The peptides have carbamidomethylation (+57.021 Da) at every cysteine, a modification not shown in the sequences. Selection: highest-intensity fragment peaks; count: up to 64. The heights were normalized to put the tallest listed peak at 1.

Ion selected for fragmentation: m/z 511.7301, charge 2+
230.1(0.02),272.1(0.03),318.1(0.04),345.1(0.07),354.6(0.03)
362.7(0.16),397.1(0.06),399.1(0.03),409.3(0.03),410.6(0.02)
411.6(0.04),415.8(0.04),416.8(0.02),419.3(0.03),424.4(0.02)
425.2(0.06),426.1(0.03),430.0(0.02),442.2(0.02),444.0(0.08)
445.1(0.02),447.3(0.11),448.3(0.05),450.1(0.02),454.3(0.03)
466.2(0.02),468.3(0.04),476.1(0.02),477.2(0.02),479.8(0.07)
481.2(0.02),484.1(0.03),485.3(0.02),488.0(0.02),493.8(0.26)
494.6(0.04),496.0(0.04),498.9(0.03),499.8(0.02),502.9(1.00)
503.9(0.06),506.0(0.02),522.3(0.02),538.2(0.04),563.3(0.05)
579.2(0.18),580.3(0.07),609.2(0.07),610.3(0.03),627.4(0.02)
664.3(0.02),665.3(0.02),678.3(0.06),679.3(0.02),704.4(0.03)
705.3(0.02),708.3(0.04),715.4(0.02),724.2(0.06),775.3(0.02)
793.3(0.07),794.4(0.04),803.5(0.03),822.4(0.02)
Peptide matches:
  DNDVGGFGNK (almost certain)
Error: -0.8 ppm; Explained intensity: 48%; Bond coverage: 4 of 9; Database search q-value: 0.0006; Protein's organism: Ceratopteris richardii; Neutral mass: 1021.446 Da
Fragment ions: y3 at 318.1, y6 at 579.2, y7 at 678.3, y8 at 793.3, b3 at 345.1, b4 at 444.0, y4-H2O at 447.3, b5-NH3 at 484.1, precursor-H2O++ at 502.9, b4 M+1 at 445.1, y6 M+1 at 580.3, y7 M+1 at 679.3, y8 M+1 at 794.4

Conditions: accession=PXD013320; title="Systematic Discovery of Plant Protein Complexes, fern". Sampled organism(s): Ceratopteris richardii. Sample conditions: run type: fraction series; material: frond extract; extract: native extract, size exclusion chromatography. Digested with trypsin. Instrument = Orbitrap Fusion. Low-resolution MS/MS; allow 0.5 m/z on fragment masses.